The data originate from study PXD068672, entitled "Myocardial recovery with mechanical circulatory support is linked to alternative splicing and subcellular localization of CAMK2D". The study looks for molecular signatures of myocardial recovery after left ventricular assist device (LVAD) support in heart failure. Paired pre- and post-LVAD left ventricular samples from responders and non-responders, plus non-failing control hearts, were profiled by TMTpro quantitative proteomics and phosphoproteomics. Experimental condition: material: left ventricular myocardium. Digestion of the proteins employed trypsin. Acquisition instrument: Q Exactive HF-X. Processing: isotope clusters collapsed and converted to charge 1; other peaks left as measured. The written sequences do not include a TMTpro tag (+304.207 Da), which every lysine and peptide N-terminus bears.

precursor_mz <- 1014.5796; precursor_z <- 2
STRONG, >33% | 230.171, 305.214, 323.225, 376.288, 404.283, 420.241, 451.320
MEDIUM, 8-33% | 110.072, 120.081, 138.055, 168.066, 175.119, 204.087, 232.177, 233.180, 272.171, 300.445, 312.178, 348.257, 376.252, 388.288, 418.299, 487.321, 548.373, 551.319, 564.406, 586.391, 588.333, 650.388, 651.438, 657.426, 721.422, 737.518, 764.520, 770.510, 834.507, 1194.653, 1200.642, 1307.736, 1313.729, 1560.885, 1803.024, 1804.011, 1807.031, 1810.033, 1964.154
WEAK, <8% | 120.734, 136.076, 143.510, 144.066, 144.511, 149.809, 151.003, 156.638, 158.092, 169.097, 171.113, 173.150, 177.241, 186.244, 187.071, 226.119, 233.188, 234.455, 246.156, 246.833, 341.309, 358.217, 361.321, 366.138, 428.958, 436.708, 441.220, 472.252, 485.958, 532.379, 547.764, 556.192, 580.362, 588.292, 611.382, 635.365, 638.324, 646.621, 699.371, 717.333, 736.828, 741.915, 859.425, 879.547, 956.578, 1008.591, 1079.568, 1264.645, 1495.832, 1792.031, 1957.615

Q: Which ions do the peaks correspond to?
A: cleaved tag (305.214); a1 (376.288); b1 (404.283); y1 (451.320); b2-CH4SO (487.321); b2 (551.319); y2 (564.406); b3-CH4SO (586.391); b3 (650.388); y3 (651.438); b4-CH4SO (657.426); b4 (721.422); y4 (764.520); b5-CH4SO (770.510); b5 (834.507); y5 (879.547); b7-CH4SO (956.578); y6 (1008.591); y8 (1194.653); b9-CH4SO (1200.642); b9 (1264.645); y9 (1307.736); b10-CH4SO (1313.729); y12-CH4SO (1560.885)

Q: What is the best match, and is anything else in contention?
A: VM[+15.9949]VALGEEDLSIK [almost certain, 99%]

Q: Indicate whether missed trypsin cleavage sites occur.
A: The peptide contains none.